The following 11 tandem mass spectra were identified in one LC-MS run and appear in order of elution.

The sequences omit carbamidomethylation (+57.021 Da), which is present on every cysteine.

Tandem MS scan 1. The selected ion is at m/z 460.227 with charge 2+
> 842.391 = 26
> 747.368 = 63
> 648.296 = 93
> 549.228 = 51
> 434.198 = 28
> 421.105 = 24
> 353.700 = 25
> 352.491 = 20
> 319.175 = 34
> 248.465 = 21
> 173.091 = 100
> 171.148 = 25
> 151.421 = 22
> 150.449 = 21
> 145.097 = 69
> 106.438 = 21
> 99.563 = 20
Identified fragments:
- y3 +GSR, 319.175
- y4 +D, 434.198
- y5 +D, 549.228
- y6 +V, 648.296
- y7 +V, 747.368
- b2 +TA, 173.091
- a2, 145.097
Best candidate: TAVVDDGSR - 99%
Cleavages seen: 5 of 8 | Observed mass: 918.439 Da

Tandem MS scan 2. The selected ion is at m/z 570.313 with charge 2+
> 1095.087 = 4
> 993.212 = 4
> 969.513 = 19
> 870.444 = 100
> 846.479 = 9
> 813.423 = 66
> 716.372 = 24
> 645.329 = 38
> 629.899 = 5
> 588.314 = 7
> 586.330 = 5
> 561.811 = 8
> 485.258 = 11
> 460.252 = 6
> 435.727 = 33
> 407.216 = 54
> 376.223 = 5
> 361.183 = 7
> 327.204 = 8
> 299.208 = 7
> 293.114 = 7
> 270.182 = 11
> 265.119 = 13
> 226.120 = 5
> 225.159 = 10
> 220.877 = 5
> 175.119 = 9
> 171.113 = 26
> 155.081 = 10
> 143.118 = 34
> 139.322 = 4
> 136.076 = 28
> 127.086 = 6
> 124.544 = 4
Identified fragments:
- y1 +R, 175.119
- y3 +GE, 361.183
- y4 +V, 460.252
- y5 +Q, 588.314
- y6 +G, 645.329
- y7 +A, 716.372
- y8 +P, 813.423
- y8 2+, 407.216
- y9 +G, 870.444
- y9 2+, 435.727
- y10 +V, 969.513
- y10 2+, 485.258
- b2 +GL, 171.113
- b3 +V, 270.182
- b4 +G, 327.204
- a2, 143.118
- a4, 299.208
- internal GP-CO, 127.086
- internal GP, 155.081
- internal GPA, 226.120
Best candidate: GLVGPAGQVGER - 99%
Cleavages seen: 9 of 11 | Observed mass: 1138.611 Da

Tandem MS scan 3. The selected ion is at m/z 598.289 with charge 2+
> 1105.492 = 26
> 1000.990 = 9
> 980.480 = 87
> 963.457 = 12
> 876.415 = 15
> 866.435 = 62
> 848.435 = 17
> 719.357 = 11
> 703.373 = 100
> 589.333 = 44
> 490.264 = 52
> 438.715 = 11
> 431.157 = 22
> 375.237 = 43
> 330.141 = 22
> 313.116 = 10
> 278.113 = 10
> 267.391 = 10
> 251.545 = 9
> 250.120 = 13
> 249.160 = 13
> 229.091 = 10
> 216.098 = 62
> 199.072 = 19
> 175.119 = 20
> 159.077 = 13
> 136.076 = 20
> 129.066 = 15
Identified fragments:
- y1 +R, 175.119
- y3 +SL, 375.237
- y4 +D, 490.264
- y5 +V, 589.333
- y6 +N, 703.373
- y7 +Y, 866.435
- y8 +N, 980.480
- b2 +TN, 216.098
- b3 +N, 330.141
- y7-H2O, 848.435
- y8-NH3, 963.457
- b2-NH3, 199.072
- b3-NH3, 313.116
- internal NN, 229.091
- internal NY-CO, 250.120
- internal NY, 278.113
- Imm-Y, 136.076
Best candidate: TNNYNVDSLR - 99%
Cleavages seen: 7 of 9 | Observed mass: 1194.563 Da

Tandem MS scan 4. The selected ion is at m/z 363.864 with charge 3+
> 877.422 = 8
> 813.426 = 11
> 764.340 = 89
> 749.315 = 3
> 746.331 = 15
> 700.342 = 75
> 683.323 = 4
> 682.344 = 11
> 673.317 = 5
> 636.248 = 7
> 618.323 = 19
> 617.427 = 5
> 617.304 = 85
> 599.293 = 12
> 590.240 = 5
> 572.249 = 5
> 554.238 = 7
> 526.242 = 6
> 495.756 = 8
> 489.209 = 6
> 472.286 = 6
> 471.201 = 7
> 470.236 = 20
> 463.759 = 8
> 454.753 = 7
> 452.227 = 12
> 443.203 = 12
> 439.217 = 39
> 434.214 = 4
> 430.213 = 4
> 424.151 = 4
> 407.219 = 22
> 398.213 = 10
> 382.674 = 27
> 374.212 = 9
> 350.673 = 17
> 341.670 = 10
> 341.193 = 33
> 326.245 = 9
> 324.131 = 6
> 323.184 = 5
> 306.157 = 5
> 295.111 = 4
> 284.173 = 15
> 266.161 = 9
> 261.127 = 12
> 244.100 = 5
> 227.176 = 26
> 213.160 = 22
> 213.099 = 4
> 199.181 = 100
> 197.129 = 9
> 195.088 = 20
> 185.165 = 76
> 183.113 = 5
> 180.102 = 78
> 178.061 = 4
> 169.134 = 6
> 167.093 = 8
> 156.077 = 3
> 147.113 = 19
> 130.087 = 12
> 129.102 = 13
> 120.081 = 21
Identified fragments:
- y1 +K, 147.113
- y2 +H, 284.173
- y3 +G, 341.193
- y4 +E, 470.236
- y5 +F, 617.304
- y6 +M[+15.9949], 764.340
- y6 2+, 382.674
- y7 +I, 877.422
- y7 2+, 439.217
- y8 2+ +L, 495.756
- b2 +VL, 213.160
- b3 +I, 326.245
- y1-H2O, 129.102
- y1-NH3, 130.087
- y2-H2O, 266.161
- y3-H2O, 323.184
- y4-H2O, 452.227
- y5-H2O, 599.293
- y6-CH4SO, 700.342
- y6-H2O, 746.331
- y6-CH4SO 2+, 350.673
- y7-CH4SO, 813.426
- y7-CH4SO 2+, 407.219
- y7-H2O 2+, 430.213
- y8-CH4SO 2+, 463.759
- a2, 185.165
- internal GH-CO, 167.093
- internal GH, 195.088
- internal LI-CO, 199.181
- internal LI, 227.176
- internal IM[+15.9949], 261.127
- internal M[+15.9949]F, 295.111
- internal EGH, 324.131
- internal LIM[+15.9949], 374.212
- internal M[+15.9949]FE, 424.151
- internal FEGH, 471.201
- Imm-F, 120.081
Best candidate: VLIM[+15.9949]FEGHK - 99%
Cleavages seen: 8 of 8 | Observed mass: 1088.570 Da

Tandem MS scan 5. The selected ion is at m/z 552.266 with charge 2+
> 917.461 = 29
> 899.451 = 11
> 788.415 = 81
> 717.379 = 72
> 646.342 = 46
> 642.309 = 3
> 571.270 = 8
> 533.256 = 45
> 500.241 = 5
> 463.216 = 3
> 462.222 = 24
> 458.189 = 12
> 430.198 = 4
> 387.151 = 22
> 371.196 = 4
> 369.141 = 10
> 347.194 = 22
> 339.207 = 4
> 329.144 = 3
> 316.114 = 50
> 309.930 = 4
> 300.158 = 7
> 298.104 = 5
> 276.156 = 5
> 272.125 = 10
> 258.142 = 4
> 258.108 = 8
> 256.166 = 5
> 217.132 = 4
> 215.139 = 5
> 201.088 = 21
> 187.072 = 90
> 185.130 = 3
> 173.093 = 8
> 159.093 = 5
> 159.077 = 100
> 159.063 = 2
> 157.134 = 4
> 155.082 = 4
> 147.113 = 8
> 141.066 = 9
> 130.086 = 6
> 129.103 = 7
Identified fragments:
- y1 +K, 147.113
- y2 +E, 276.156
- y3 +A, 347.194
- y4 +D, 462.222
- y5 +A, 533.256
- y6 +L, 646.342
- y7 +A, 717.379
- y8 +A, 788.415
- y9 +E, 917.461
- b2 +DA, 187.072
- b3 +E, 316.114
- b4 +A, 387.151
- b5 +A, 458.189
- b6 +L, 571.270
- b7 +A, 642.309
- y1-H2O, 129.103
- y1-NH3, 130.086
- y2-H2O, 258.142
- y9-H2O, 899.451
- b3-H2O, 298.104
- b4-H2O, 369.141
- a2, 159.077
- internal AL-CO, 157.134
- internal AE-CO, 173.093
- internal AL, 185.130
- internal AE, 201.088
- internal AAL, 256.166
- internal ADA, 258.108
- internal AEA, 272.125
- internal LAD, 300.158
Best candidate: DAEAALADAEK - 99%
Cleavages seen: 9 of 10 | Observed mass: 1102.517 Da

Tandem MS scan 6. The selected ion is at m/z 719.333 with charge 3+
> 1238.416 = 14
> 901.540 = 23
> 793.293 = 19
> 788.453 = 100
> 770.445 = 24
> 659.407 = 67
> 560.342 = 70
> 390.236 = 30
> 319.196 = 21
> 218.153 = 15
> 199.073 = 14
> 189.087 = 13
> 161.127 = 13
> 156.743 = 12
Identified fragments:
- y2 +AK, 218.153
- y3 +T, 319.196
- y4 +A, 390.236
- y6 +GI, 560.342
- y7 +V, 659.407
- y8 +E, 788.453
- y9 +I, 901.540
- y8-H2O, 770.445
- b2-H2O, 199.073
- b7-H2O, 793.293
- b11-NH3, 1238.416
- a2, 189.087
Best candidate: ESFDGQM[+15.9949]TDNNIEVGIATAK - 90%
Cleavages seen: 7 of 19 | Observed mass: 2154.977 Da

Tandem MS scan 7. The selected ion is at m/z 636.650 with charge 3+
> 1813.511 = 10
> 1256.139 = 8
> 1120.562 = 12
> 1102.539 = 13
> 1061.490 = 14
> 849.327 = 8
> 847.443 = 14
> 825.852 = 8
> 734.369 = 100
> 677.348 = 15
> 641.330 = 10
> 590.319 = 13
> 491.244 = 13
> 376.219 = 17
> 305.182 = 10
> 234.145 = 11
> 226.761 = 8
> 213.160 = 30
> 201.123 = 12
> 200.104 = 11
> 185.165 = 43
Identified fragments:
- y2 +SK, 234.145
- y3 +A, 305.182
- y4 +A, 376.219
- y5 +D, 491.244
- y6 +V, 590.319
- y7 +S, 677.348
- y8 +G, 734.369
- y9 +L, 847.443
- y12 +GTD, 1120.562
- b2 +LV, 213.160
- b6, 641.330
- b10, 1061.490
- y12-H2O, 1102.539
- a2, 185.165
- internal AQ, 200.104
Best candidate: LVAQDNFGTDLGSVDAASK - 99%
Cleavages seen: 11 of 18 | Observed mass: 1906.928 Da

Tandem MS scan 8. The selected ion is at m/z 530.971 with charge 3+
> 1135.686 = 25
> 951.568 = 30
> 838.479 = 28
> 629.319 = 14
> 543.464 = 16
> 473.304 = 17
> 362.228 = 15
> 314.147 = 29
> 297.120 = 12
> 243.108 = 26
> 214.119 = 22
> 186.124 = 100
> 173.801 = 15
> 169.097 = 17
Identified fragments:
- y5, 473.304
- y7 2+ +LH, 362.228
- y8 +D, 838.479
- y9 +L, 951.568
- y11 +AL, 1135.686
- b2 +NV, 214.119
- a2, 186.124
- internal NQ, 243.108
- internal NQA, 314.147
Best candidate: NVNQALLDLHAIAAK - 90%
Cleavages seen: 6 of 14 | Observed mass: 1589.891 Da

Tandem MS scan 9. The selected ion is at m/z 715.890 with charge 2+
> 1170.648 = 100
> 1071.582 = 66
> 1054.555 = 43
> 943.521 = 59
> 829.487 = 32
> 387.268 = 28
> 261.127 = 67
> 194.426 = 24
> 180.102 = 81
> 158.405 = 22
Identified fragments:
- y3 +LVR, 387.268
- y8, 943.521
- y9 +Q, 1071.582
- y10 +V, 1170.648
- b2 +IM[+15.9949], 261.127
- y9-NH3, 1054.555
Best candidate: IM[+15.9949]VQNIDDVLVR - 90%
Cleavages seen: 4 of 11 | Observed mass: 1429.765 Da

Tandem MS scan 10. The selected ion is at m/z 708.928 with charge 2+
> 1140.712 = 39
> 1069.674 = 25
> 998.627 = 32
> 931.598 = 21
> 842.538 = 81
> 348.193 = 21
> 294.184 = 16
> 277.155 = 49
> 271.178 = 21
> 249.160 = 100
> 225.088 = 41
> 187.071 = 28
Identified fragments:
- y8, 842.538
- y10 +GV, 998.627
- y11 +A, 1069.674
- y12 +A, 1140.712
- b2 +YI, 277.155
- b3 +A, 348.193
- a2, 249.160
Best candidate: YIAAGVPTIILTGK - 90%
Cleavages seen: 4 of 13 | Observed mass: 1415.841 Da

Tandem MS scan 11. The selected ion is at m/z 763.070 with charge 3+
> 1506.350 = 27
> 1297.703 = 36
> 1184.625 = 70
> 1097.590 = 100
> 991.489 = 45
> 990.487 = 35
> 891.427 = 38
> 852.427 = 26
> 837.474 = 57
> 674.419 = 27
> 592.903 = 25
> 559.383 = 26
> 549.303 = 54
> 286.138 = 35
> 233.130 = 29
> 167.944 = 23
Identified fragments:
- y5, 559.383
- y6 +D, 674.419
- y7 +Y, 837.474
- y9 +PY, 1097.590
- y9 2+, 549.303
- y10 +S, 1184.625
- y11 +I, 1297.703
- b3 +LDG, 286.138
- b10, 891.427
- b11 +V, 990.487
Best candidate: LDGASAFTGAVISPYYDSLLVK - 90%
Cleavages seen: 8 of 21 | Observed mass: 2286.188 Da

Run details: Organisms in this study: Ramazzottius varieornatus and Hypsibius exemplaris. Recorded for this sample: material: storage cells; treatment: starved 48 h. Protease for the digest: trypsin. The measurements used Orbitrap Exploris 480 as the mass spectrometer and HCD for fragmentation.